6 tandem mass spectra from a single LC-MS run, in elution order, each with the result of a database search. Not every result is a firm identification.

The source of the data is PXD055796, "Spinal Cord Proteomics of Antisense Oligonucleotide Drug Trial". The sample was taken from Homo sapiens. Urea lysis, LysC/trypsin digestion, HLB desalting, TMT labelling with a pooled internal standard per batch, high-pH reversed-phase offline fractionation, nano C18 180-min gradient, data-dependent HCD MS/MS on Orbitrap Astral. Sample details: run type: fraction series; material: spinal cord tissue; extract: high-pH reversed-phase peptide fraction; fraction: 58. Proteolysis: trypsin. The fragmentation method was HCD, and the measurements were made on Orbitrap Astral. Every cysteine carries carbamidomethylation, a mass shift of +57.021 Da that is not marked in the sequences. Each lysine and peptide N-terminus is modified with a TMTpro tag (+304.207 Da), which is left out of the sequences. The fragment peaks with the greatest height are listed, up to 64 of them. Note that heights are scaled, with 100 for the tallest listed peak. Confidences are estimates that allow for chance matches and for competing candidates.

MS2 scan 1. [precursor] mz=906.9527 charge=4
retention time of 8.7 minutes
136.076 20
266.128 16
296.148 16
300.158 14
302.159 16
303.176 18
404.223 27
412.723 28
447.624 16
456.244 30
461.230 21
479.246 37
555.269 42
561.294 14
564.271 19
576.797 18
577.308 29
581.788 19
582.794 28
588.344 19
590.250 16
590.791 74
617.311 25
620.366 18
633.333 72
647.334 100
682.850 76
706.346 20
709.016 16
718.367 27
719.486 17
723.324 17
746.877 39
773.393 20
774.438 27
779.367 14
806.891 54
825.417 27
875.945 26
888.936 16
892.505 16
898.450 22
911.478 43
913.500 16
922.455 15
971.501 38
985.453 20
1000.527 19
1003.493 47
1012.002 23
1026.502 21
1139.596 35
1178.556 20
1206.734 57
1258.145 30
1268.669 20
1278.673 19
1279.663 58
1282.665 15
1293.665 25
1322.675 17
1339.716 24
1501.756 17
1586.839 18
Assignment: DRETDTSALAAGSSQEVTYAQLDHWALTQR
Probability: 99%
Modified residues: only the fixed ones
Elemental formula: C148[13C]7H243N43[15N]2O55
Precursor mass error: +1.1 ppm
Taxon: Homo sapiens
Precursor neutral mass: 3623.782 Da
Order not shown by the fragments: D1-D5, T6-S7, S13-V17, Y19-Q21, H24-W25, A26-L27, Q29-R30
Ions assigned:
136.076 20 <Imm-Y>
266.128 16 <n/a>
296.148 16 <n/a>
300.158 14 <n/a>
302.159 16 <n/a>
303.176 18 <y2>
404.223 27 <y3>
412.723 28 <n/a>
447.624 16 <n/a>
456.244 30 <y7(2+)>
461.230 21 <b5(2+)>
479.246 37 <n/a>
555.269 42 <b7(2+)>
561.294 14 <y9-18(2+)>
564.271 19 <n/a>
576.797 18 <n/a>
577.308 29 <n/a>
581.788 19 <b8-18(2+)>
582.794 28 <n/a>
588.344 19 <y5>
590.250 16 <n/a>
590.791 74 <b8(2+)>
617.311 25 <n/a>
620.366 18 <n/a>
633.333 72 <n/a>
647.334 100 <b9(2+)>
682.850 76 <b10(2+)>
706.346 20 <n/a>
709.016 16 <n/a>
718.367 27 <b11(2+)>
719.486 17 <n/a>
723.324 17 <n/a>
746.877 39 <b12(2+)>
773.393 20 <n/a>
774.438 27 <n/a>
779.367 14 <n/a>
806.891 54 <n/a>
825.417 27 <n/a>
875.945 26 <n/a>
888.936 16 <b15-18(2+)>
892.505 16 <n/a>
898.450 22 <n/a>
911.478 43 <y7>
913.500 16 <n/a>
922.455 15 <n/a>
971.501 38 <n/a>
985.453 20 <n/a>
1000.527 19 <n/a>
1003.493 47 <b17-17(2+)>
1012.002 23 <b17(2+)>
1026.502 21 <y8>
1139.596 35 <y9>
1178.556 20 <n/a>
1206.734 57 <n/a>
1258.145 30 <n/a>
1268.669 20 <n/a>
1278.673 19 <n/a>
1279.663 58 <n/a>
1282.665 15 <n/a>
1293.665 25 <b9>
1322.675 17 <n/a>
1339.716 24 <n/a>
1501.756 17 <y12>
1586.839 18 <n/a>

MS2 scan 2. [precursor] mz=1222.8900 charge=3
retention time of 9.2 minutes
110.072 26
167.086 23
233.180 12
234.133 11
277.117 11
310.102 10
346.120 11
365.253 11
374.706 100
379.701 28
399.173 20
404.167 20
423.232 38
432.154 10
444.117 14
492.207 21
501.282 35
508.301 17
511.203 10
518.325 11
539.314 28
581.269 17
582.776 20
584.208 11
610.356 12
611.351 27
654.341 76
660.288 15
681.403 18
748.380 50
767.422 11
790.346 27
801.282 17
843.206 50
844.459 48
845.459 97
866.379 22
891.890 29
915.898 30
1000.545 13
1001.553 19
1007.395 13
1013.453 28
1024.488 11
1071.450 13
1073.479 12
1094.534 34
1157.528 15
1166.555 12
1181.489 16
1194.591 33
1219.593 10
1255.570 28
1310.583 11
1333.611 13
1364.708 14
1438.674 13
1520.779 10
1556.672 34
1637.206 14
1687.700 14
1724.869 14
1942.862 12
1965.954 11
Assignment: AQDEFECANGECINFSLTCDGVPHCK
Probability: 90%
Modified residues: only the fixed ones
Elemental formula: C141[13C]14H238N38[15N]4O52S4
Precursor mass error: -0.6 ppm
Taxon: Homo sapiens
Precursor neutral mass: 3665.648 Da
Order not shown by the fragments: A1-E4, F5-E6, C7-A8, N9-N14, F15-D20, G21-V22, C25-K26
Ions assigned:
110.072 26 <Imm-H>
167.086 23 <n/a>
233.180 12 <n/a>
234.133 11 <n/a>
277.117 11 <n/a>
310.102 10 <n/a>
346.120 11 <internal CAN>
365.253 11 <n/a>
374.706 100 <y3(2+)>
379.701 28 <n/a>
399.173 20 <n/a>
404.167 20 <n/a>
423.232 38 <y4(2+)>
432.154 10 <internal CDGV>
444.117 14 <n/a>
492.207 21 <n/a>
501.282 35 <y6(2+)>
508.301 17 <n/a>
511.203 10 <n/a>
518.325 11 <n/a>
539.314 28 <n/a>
581.269 17 <n/a>
582.776 20 <n/a>
584.208 11 <n/a>
610.356 12 <n/a>
611.351 27 <y2>
654.341 76 <n/a>
660.288 15 <n/a>
681.403 18 <n/a>
748.380 50 <b4>
767.422 11 <n/a>
790.346 27 <n/a>
801.282 17 <n/a>
843.206 50 <n/a>
844.459 48 <n/a>
845.459 97 <y4>
866.379 22 <n/a>
891.890 29 <n/a>
915.898 30 <n/a>
1000.545 13 <n/a>
1001.553 19 <y6>
1007.395 13 <n/a>
1013.453 28 <n/a>
1024.488 11 <b6>
1071.450 13 <n/a>
1073.479 12 <n/a>
1094.534 34 <n/a>
1157.528 15 <n/a>
1166.555 12 <n/a>
1181.489 16 <n/a>
1194.591 33 <n/a>
1219.593 10 <n/a>
1255.570 28 <b8>
1310.583 11 <n/a>
1333.611 13 <n/a>
1364.708 14 <n/a>
1438.674 13 <n/a>
1520.779 10 <n/a>
1556.672 34 <n/a>
1637.206 14 <y25-18(2+)>
1687.700 14 <n/a>
1724.869 14 <y12>
1942.862 12 <b14>
1965.954 11 <n/a>

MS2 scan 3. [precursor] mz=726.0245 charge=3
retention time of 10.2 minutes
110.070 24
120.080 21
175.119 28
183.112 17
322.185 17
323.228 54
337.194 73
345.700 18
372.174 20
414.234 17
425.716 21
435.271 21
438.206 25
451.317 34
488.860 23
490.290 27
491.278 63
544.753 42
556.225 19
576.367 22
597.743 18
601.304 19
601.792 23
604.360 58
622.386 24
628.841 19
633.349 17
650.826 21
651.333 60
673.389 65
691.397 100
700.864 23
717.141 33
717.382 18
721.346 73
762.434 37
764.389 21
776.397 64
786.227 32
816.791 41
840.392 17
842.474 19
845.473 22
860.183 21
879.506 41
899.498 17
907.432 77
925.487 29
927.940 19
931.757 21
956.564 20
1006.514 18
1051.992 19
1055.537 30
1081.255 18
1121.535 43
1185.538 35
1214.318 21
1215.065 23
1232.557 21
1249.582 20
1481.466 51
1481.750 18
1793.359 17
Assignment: GEISATQDVMM(ox)EEIFR
Probability: 90%
Other contenders: GEISATQDVM(ox)MEEIFR 5%
Localization is not certain.
Modified residues: oxidation on M11
Elemental formula: C86[13C]7H151N21[15N]2O32S2
Precursor mass error: +0.2 ppm
Taxon: Homo sapiens
Precursor neutral mass: 2175.052 Da
Order not shown by the fragments: G1-E2, T6-Q7, D8-M10, M11-E13
Ions assigned under the best match:
110.070 24 <n/a>
120.080 21 <Imm-F>
175.119 28 <y1>
183.112 17 <n/a>
322.185 17 <y2>
323.228 54 <n/a>
337.194 73 <n/a>
345.700 18 <n/a>
372.174 20 <internal EEI>
414.234 17 <n/a>
425.716 21 <n/a>
435.271 21 <y3>
438.206 25 <n/a>
451.317 34 <n/a>
488.860 23 <n/a>
490.290 27 <n/a>
491.278 63 <b2>
544.753 42 <n/a>
556.225 19 <n/a>
576.367 22 <a3>
597.743 18 <n/a>
601.304 19 <n/a>
601.792 23 <n/a>
604.360 58 <b3>
622.386 24 <n/a>
628.841 19 <n/a>
633.349 17 <n/a>
650.826 21 <n/a>
651.333 60 <n/a>
673.389 65 <b4-18>
691.397 100 <b4>
700.864 23 <n/a>
717.141 33 <n/a>
717.382 18 <n/a>
721.346 73 <n/a>
762.434 37 <b5>
764.389 21 <n/a>
776.397 64 <y6-64>
786.227 32 <n/a>
816.791 41 <n/a>
840.392 17 <y6>
842.474 19 <n/a>
845.473 22 <b6-18>
860.183 21 <n/a>
879.506 41 <n/a>
899.498 17 <n/a>
907.432 77 <y7-64>
925.487 29 <n/a>
927.940 19 <n/a>
931.757 21 <n/a>
956.564 20 <n/a>
1006.514 18 <n/a>
1051.992 19 <n/a>
1055.537 30 <n/a>
1081.255 18 <n/a>
1121.535 43 <y9-64>
1185.538 35 <y9>
1214.318 21 <n/a>
1215.065 23 <n/a>
1232.557 21 <n/a>
1249.582 20 <y10-64>
1481.466 51 <n/a>
1481.750 18 <n/a>
1793.359 17 <n/a>

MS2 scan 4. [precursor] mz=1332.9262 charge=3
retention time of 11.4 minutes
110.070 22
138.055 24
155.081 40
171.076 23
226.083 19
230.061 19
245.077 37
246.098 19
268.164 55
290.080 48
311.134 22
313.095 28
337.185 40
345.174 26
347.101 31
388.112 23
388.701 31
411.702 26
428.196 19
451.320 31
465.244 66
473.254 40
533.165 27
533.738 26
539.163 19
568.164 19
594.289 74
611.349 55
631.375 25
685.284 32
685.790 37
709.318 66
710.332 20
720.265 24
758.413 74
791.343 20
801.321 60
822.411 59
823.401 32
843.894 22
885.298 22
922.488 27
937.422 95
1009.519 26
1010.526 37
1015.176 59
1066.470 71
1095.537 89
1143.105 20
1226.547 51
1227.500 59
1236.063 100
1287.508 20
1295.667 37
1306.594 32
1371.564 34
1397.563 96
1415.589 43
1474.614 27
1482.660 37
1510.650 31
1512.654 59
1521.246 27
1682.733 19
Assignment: CEDIDECSTIPGICEGGECTNTVSSYFCK
Probability: 90%
Modified residues: only the fixed ones
Elemental formula: C152[13C]14H260N38[15N]4O61S5
Precursor mass error: +2.0 ppm
Taxon: Homo sapiens
Precursor neutral mass: 3995.757 Da
Order not shown by the fragments: C7-N21, T22-V23, S24-Y26
Ions assigned:
110.070 22 <n/a>
138.055 24 <n/a>
155.081 40 <n/a>
171.076 23 <n/a>
226.083 19 <n/a>
230.061 19 <n/a>
245.077 37 <n/a>
246.098 19 <n/a>
268.164 55 <internal IPG>
290.080 48 <n/a>
311.134 22 <n/a>
313.095 28 <n/a>
337.185 40 <n/a>
345.174 26 <n/a>
347.101 31 <internal CEG>
388.112 23 <n/a>
388.701 31 <n/a>
411.702 26 <n/a>
428.196 19 <internal PGIC>
451.320 31 <y1>
465.244 66 <b1>
473.254 40 <n/a>
533.165 27 <n/a>
533.738 26 <n/a>
539.163 19 <n/a>
568.164 19 <n/a>
594.289 74 <b2>
611.349 55 <y2>
631.375 25 <n/a>
685.284 32 <n/a>
685.790 37 <n/a>
709.318 66 <b3>
710.332 20 <n/a>
720.265 24 <n/a>
758.413 74 <y3>
791.343 20 <n/a>
801.321 60 <n/a>
822.411 59 <b4>
823.401 32 <n/a>
843.894 22 <n/a>
885.298 22 <n/a>
922.488 27 <n/a>
937.422 95 <b5>
1009.519 26 <n/a>
1010.526 37 <n/a>
1015.176 59 <n/a>
1066.470 71 <b6>
1095.537 89 <y6>
1143.105 20 <n/a>
1226.547 51 <y19-18(2+)>
1227.500 59 <n/a>
1236.063 100 <n/a>
1287.508 20 <n/a>
1295.667 37 <y8>
1306.594 32 <n/a>
1371.564 34 <n/a>
1397.563 96 <n/a>
1415.589 43 <n/a>
1474.614 27 <n/a>
1482.660 37 <n/a>
1510.650 31 <n/a>
1512.654 59 <n/a>
1521.246 27 <n/a>
1682.733 19 <n/a>

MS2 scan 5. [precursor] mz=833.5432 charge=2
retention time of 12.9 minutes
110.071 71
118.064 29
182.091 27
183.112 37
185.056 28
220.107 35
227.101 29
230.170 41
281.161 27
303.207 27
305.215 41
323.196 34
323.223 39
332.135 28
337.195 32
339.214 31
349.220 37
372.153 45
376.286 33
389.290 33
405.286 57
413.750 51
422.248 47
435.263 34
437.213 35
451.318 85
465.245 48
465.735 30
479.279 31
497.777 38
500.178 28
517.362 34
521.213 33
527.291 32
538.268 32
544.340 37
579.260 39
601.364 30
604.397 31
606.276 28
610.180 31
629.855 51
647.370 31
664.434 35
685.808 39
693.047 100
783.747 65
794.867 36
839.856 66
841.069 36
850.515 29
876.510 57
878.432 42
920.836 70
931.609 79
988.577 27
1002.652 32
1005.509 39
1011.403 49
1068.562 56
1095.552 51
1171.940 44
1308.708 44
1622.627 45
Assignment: VLSTLLAVNK
Probability: 90%
Modified residues: only the fixed ones
Elemental formula: C64[13C]14H138N14[15N]4O20
Precursor mass error: +2.0 ppm
Taxon: Homo sapiens
Precursor neutral mass: 1665.072 Da
Order not shown by the fragments: V1-L2, T4-L6, V8-N9
Ions assigned:
110.071 71 <n/a>
118.064 29 <n/a>
182.091 27 <n/a>
183.112 37 <n/a>
185.056 28 <n/a>
220.107 35 <n/a>
227.101 29 <n/a>
230.170 41 <n/a>
281.161 27 <n/a>
303.207 27 <n/a>
305.215 41 <cleaved tag>
323.196 34 <n/a>
323.223 39 <n/a>
332.135 28 <n/a>
337.195 32 <n/a>
339.214 31 <n/a>
349.220 37 <n/a>
372.153 45 <n/a>
376.286 33 <a1>
389.290 33 <n/a>
405.286 57 <n/a>
413.750 51 <n/a>
422.248 47 <n/a>
435.263 34 <n/a>
437.213 35 <n/a>
451.318 85 <y1>
465.245 48 <n/a>
465.735 30 <n/a>
479.279 31 <n/a>
497.777 38 <n/a>
500.178 28 <n/a>
517.362 34 <b2>
521.213 33 <n/a>
527.291 32 <n/a>
538.268 32 <n/a>
544.340 37 <n/a>
579.260 39 <n/a>
601.364 30 <n/a>
604.397 31 <b3>
606.276 28 <n/a>
610.180 31 <n/a>
629.855 51 <n/a>
647.370 31 <n/a>
664.434 35 <y3>
685.808 39 <n/a>
693.047 100 <n/a>
783.747 65 <n/a>
794.867 36 <n/a>
839.856 66 <n/a>
841.069 36 <n/a>
850.515 29 <n/a>
876.510 57 <n/a>
878.432 42 <n/a>
920.836 70 <n/a>
931.609 79 <b6>
988.577 27 <n/a>
1002.652 32 <b7>
1005.509 39 <n/a>
1011.403 49 <n/a>
1068.562 56 <n/a>
1095.552 51 <n/a>
1171.940 44 <n/a>
1308.708 44 <n/a>
1622.627 45 <n/a>

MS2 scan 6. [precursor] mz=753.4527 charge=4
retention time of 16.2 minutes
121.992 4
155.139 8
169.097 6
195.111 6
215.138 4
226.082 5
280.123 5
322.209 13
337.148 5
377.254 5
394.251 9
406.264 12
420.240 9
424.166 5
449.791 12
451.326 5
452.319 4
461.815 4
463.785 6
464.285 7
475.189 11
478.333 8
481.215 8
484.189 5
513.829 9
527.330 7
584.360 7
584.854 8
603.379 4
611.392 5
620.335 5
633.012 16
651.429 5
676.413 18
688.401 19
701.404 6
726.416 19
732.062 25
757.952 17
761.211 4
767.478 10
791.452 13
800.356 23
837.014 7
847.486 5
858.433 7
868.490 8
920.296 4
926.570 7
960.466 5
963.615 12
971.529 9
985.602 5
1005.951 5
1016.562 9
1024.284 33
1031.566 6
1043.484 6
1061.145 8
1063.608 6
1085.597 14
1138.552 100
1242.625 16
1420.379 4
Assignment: TPPGLVGVAAALQPFPALQNISLK
Probability: 60%
Other contenders: another sequence or form 40%
Precursor neutral mass: 3009.782 Da
Ions assigned:
121.992 4 <n/a>
155.139 8 <n/a>
169.097 6 <n/a>
195.111 6 <n/a>
215.138 4 <n/a>
226.082 5 <n/a>
280.123 5 <n/a>
322.209 13 <n/a>
337.148 5 <n/a>
377.254 5 <n/a>
394.251 9 <n/a>
406.264 12 <b1>
420.240 9 <n/a>
424.166 5 <n/a>
449.791 12 <n/a>
451.326 5 <y1>
452.319 4 <n/a>
461.815 4 <n/a>
463.785 6 <n/a>
464.285 7 <n/a>
475.189 11 <n/a>
478.333 8 <n/a>
481.215 8 <n/a>
484.189 5 <n/a>
513.829 9 <n/a>
527.330 7 <n/a>
584.360 7 <n/a>
584.854 8 <n/a>
603.379 4 <n/a>
611.392 5 <n/a>
620.335 5 <n/a>
633.012 16 <n/a>
651.429 5 <y3>
676.413 18 <n/a>
688.401 19 <n/a>
701.404 6 <n/a>
726.416 19 <n/a>
732.062 25 <n/a>
757.952 17 <y11-17(2+)>
761.211 4 <n/a>
767.478 10 <n/a>
791.452 13 <n/a>
800.356 23 <n/a>
837.014 7 <n/a>
847.486 5 <n/a>
858.433 7 <n/a>
868.490 8 <n/a>
920.296 4 <n/a>
926.570 7 <b7>
960.466 5 <n/a>
963.615 12 <n/a>
971.529 9 <n/a>
985.602 5 <n/a>
1005.951 5 <n/a>
1016.562 9 <n/a>
1024.284 33 <n/a>
1031.566 6 <n/a>
1043.484 6 <n/a>
1061.145 8 <n/a>
1063.608 6 <n/a>
1085.597 14 <n/a>
1138.552 100 <n/a>
1242.625 16 <n/a>
1420.379 4 <n/a>